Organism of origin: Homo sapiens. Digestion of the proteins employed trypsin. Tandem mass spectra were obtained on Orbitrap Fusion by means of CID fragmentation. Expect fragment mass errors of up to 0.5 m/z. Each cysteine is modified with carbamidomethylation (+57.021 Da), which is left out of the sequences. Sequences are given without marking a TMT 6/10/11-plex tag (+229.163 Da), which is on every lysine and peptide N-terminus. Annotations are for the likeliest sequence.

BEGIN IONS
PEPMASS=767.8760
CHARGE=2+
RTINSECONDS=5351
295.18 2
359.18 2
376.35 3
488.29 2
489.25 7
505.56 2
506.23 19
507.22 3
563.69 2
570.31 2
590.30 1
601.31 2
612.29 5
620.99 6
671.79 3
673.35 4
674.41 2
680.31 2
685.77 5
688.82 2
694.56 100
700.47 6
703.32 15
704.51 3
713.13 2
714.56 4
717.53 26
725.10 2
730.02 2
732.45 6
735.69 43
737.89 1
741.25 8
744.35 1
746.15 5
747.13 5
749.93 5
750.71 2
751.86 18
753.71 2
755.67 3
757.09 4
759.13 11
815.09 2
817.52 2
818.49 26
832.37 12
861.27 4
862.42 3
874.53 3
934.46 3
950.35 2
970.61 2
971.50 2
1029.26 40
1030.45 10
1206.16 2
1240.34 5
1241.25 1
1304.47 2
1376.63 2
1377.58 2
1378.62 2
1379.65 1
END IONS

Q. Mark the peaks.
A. y2 = 295.18, y4-NH3 = 489.25, y4 = 506.23, y4 iso1 = 507.22, b4 = 703.32, b4 iso1 = 704.51, y6 = 717.53, precursor-H2O 2+ = 759.13, b5 = 818.49, y7 = 832.37, b7 = 1029.26, b7 iso1 = 1030.45

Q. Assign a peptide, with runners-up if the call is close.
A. VTCIDPNPNFE
Conf.: very strong

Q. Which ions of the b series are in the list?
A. b4, b5 and b7.

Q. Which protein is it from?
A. Thiol S-methyltransferase TMT1A (TMT1A, Q9H8H3), residues 94 to 104.

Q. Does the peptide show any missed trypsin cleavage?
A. No.